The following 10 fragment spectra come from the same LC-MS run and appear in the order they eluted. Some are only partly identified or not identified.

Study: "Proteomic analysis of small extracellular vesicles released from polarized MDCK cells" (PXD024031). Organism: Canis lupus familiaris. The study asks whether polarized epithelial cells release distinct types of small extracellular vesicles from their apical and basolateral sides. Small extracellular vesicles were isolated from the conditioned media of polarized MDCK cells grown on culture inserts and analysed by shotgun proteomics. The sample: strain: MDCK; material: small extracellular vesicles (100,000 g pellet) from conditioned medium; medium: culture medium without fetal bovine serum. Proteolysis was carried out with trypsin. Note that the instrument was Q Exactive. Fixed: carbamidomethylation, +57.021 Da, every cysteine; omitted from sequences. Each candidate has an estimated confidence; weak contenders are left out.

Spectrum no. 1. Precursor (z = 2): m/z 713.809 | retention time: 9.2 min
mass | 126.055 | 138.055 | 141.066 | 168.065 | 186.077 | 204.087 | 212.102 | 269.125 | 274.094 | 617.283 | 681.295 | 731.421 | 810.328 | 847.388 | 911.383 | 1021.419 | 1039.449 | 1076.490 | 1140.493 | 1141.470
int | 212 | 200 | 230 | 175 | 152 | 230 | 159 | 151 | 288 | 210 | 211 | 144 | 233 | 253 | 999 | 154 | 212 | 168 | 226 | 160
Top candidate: GTQTQTEEEM(ox)TR, 90%
Ion assignments:
141.066 b2-H2O
269.125 b3-H2O
617.283 b6
681.295 y5
810.328 y6
847.388 y7-CH4SO
911.383 y7
1021.419 y8-H2O
1039.449 y8
1076.490 y9-CH4SO
1140.493 y9

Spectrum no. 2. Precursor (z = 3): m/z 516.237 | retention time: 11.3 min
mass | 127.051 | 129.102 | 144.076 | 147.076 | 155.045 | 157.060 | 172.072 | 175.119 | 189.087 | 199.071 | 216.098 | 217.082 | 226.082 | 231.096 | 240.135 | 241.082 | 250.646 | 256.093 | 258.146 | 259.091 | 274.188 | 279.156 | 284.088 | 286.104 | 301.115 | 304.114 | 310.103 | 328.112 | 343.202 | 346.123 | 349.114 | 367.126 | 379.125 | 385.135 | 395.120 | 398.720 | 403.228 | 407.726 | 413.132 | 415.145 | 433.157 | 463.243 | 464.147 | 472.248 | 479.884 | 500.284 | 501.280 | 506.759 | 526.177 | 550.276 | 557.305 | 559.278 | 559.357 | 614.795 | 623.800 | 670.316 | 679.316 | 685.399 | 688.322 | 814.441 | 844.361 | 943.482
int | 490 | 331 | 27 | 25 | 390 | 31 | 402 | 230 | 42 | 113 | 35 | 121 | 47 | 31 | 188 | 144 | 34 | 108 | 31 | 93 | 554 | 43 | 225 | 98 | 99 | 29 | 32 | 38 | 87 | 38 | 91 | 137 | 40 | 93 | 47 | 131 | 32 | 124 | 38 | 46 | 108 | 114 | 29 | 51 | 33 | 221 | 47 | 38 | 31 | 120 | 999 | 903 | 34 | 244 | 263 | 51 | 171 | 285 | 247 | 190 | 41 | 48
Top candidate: GNEESSEEKGPEVR, 99%
Ion assignments:
144.076 a2
155.045 b2-NH3
172.072 b2
175.119 y1
189.087 int. ES-CO
199.071 int. ES-H2O
217.082 int. ES
231.096 int. EE-CO
240.135 int. EK-H2O
241.082 int. EE-H2O
250.646 y4++
258.146 int. EK
259.091 int. EE
274.188 y2
279.156 y5++
284.088 b3-NH3
286.104 int. ESS-H2O
301.115 b3
304.114 int. ESS
328.112 int. EES-H2O
343.202 y6++
346.123 int. EES
398.720 y7-H2O++
403.228 y3
407.726 y7++
413.132 b4-NH3
433.157 int. EESS
463.243 y8-H2O++
472.248 y8++
500.284 y4
506.759 y9-H2O++
550.276 y10-H2O++
557.305 y5
559.278 y10++
614.795 y11-H2O++
623.800 y11++
679.316 y12-H2O++
685.399 y6
688.322 y12++
814.441 y7
943.482 y8

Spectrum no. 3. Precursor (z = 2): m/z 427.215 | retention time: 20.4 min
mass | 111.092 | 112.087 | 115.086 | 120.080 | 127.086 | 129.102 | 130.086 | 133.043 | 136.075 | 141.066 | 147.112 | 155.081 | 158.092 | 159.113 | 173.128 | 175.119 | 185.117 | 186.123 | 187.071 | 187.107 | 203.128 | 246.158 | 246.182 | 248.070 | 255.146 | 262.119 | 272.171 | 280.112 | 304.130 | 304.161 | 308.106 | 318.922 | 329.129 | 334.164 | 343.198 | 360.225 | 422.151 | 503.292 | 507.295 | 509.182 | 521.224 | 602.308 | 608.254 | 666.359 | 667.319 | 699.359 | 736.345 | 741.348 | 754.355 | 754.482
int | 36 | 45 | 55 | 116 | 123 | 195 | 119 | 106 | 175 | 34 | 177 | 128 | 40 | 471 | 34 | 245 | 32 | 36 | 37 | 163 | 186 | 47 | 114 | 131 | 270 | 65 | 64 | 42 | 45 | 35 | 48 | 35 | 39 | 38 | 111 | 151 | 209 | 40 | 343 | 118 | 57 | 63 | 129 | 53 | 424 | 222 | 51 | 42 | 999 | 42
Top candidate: VSCFNVK, 99%
Ion assignments:
120.080 F immonium
129.102 y1-H2O
130.086 y1-NH3
133.043 C(cam) immonium
147.112 y1
159.113 a2
187.107 b2
246.182 y2
248.070 int. SC
262.119 int. FN
280.112 int. CF-CO
308.106 int. CF
329.129 b3-H2O
334.164 y5++
343.198 y3-NH3
360.225 y3
422.151 int. CFN
507.295 y4
509.182 int. SCFN
608.254 b5
667.319 y5
736.345 y6-H2O
754.355 y6

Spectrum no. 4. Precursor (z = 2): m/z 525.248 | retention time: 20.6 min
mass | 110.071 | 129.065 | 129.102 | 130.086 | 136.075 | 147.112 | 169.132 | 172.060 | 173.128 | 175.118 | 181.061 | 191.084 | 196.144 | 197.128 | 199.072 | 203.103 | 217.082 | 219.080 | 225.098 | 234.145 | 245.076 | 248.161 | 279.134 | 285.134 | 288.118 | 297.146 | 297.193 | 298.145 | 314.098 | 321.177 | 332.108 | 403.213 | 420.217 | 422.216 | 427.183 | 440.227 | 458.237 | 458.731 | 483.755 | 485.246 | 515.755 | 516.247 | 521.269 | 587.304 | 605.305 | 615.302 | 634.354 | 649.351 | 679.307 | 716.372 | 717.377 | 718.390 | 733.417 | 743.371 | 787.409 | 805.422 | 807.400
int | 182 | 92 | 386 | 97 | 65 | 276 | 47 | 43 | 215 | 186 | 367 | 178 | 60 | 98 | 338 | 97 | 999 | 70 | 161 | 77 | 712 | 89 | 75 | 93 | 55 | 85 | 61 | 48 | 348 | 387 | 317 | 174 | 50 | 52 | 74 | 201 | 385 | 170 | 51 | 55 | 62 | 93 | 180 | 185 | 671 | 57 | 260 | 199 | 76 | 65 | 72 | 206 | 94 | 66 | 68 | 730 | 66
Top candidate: DESLFHSSK, 99%
Ion assignments:
110.071 H immonium
129.102 y1-H2O
130.086 y1-NH3
147.112 y1
217.082 a2
225.098 int. HS
234.145 y2
245.076 b2
285.134 int. FH
314.098 b3-H2O
321.177 y3
332.108 b3
403.213 y7++
427.183 b4-H2O
440.227 y4-H2O
458.237 y4
458.731 y8-H2O++
516.247 prec-H2O++
605.305 y5
718.390 y6
787.409 y7-H2O
805.422 y7

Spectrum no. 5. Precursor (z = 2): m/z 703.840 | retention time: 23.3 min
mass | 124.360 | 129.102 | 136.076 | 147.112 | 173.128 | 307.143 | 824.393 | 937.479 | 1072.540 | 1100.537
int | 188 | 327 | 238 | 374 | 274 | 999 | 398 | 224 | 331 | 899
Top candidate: GAPRPTEDLYCK, 90%
Ion assignments:
129.102 y1-H2O
136.076 Y immonium
147.112 y1
307.143 y2
824.393 b8
937.479 b9
1072.540 a10
1100.537 b10

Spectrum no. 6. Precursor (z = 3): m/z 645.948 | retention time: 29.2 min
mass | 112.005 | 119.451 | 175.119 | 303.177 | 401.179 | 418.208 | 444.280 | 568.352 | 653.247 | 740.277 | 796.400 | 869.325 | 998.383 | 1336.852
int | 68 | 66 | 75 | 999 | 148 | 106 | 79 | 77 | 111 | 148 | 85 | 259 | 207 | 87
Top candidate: SGAGQPLGQAAEESSCCAR, 90%
Ion assignments:
175.119 y1
401.179 b5
653.247 y5
740.277 y6
796.400 b9
869.325 y7
998.383 y8

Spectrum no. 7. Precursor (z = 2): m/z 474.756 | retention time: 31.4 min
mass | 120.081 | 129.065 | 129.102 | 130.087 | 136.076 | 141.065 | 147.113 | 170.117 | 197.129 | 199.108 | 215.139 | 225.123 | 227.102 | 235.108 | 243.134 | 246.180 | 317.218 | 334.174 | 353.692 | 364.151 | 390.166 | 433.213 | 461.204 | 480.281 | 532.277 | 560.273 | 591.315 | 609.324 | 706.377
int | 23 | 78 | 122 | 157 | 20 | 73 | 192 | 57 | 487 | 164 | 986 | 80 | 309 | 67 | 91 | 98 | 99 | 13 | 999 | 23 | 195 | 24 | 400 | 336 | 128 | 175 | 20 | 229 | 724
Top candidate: ELPEYAVK, 99%
Ion assignments:
129.102 y1-H2O
130.087 y1-NH3
136.076 Y immonium
147.113 y1
199.108 int. PE-CO
215.139 a2
225.123 b2-H2O
227.102 int. PE
235.108 int. YA
243.134 b2
246.180 y2
317.218 y3
334.174 int. YAV
353.692 y6++
364.151 int. EYA
390.166 int. PEY
461.204 int. PEYA
480.281 y4
560.273 int. PEYAV
591.315 y5-H2O
609.324 y5
706.377 y6

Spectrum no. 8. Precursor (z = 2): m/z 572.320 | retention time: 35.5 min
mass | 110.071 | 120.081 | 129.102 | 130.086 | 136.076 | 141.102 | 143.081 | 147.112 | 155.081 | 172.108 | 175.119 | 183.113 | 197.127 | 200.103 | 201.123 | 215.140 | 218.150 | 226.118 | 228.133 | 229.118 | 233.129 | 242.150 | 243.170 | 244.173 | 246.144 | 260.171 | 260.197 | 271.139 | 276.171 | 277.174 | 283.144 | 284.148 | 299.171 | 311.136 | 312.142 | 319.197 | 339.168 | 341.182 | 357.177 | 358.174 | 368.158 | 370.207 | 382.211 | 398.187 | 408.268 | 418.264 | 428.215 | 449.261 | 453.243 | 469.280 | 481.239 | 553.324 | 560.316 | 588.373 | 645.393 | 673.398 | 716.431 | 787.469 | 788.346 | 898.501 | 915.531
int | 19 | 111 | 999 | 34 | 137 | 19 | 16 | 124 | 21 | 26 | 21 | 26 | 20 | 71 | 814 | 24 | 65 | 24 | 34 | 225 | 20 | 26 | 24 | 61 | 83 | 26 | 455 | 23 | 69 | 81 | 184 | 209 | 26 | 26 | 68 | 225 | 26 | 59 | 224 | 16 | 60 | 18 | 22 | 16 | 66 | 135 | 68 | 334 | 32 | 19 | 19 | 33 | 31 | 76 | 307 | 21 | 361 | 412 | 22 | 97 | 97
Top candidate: DIQAAGGIVTAK, 99%
Ion assignments:
129.102 y1-H2O
130.086 y1-NH3
143.081 int. AA
147.112 y1
172.108 int. QA-CO
200.103 int. QA
201.123 a2
218.150 y2
228.133 int. GGI
229.118 b2
242.150 int. IQ
271.139 int. QAA
299.171 int. AGGI
319.197 y3
339.168 b3-H2O
357.177 b3
418.264 y4
428.215 b4
449.261 y10-H2O++
481.239 b5-H2O
588.373 y6
645.393 y7
716.431 y8
787.469 y9
898.501 y10-NH3
915.531 y10

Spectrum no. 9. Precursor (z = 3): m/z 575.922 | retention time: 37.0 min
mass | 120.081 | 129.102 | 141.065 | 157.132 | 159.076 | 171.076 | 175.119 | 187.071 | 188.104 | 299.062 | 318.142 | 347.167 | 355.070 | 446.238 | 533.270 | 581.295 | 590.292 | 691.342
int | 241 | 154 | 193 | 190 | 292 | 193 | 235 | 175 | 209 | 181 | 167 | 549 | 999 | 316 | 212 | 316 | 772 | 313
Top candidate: GEPGFM(ox)GNTGATGSVGDR, 85%
Ion assignments:
120.081 F immonium
159.076 a2
175.119 y1
187.071 b2
347.167 y3
446.238 y4
533.270 y5
590.292 y6
691.342 y7

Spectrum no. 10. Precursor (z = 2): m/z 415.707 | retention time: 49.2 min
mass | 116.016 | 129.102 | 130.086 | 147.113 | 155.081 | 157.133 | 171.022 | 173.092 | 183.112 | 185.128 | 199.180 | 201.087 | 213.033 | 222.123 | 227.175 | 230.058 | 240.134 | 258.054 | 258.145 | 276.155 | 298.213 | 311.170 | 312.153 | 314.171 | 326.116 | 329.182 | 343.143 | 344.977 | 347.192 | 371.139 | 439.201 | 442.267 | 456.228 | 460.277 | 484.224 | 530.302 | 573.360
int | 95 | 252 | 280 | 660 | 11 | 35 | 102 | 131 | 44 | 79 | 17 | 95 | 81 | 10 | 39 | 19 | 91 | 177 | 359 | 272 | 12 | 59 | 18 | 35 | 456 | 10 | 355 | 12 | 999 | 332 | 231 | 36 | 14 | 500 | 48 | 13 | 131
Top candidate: (pyro)-QQMLEAK, 35%; or (pyro)-QQMELAK, 25%
Two adjacent residues could be the other way round.
Ion assignments for the first candidate:
129.102 y1-H2O
130.086 y1-NH3
147.113 y1
173.092 int. EA-CO
201.087 int. EA
314.171 int. LEA
329.182 y3-H2O
343.143 a3
347.192 y3
371.139 b3
442.267 y4-H2O
456.228 a4
460.277 y4
484.224 b4